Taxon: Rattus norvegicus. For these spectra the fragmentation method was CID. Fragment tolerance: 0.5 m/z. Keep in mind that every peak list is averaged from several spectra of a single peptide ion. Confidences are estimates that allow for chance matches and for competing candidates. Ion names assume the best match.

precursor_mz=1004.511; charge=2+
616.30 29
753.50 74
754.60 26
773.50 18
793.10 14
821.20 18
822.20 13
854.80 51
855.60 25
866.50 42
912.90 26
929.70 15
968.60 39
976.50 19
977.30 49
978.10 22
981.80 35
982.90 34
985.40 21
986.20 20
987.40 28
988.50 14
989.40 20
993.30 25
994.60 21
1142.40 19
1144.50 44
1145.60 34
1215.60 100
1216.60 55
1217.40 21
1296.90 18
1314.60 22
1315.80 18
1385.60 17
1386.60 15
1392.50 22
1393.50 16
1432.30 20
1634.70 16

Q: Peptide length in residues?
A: It contains 17 residues.

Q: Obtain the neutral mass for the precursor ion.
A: Mass (neutral) 2007.007 Da, computed as (m/z − 1.00728) × 2.

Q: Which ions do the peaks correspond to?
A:
- 1215.60: y10
- 753.50: y6
- 1216.60: y10+i
- 854.80: y14^2
- 977.30: b9-H2O
- 1144.50: y9
- 866.50: y7
- 1145.60: y9+i
- 616.30: y5
- 754.60: y6+i
- 1392.50: b12
- 1314.60: y11
- 1142.40: b10
- 773.50: y13^2
- 1385.60: y12
- 1393.50: b12+i
- 1386.60: y12+i
- 793.10: b7

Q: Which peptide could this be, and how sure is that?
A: LADYC(cam)AVAMFIHQLLSR (99%)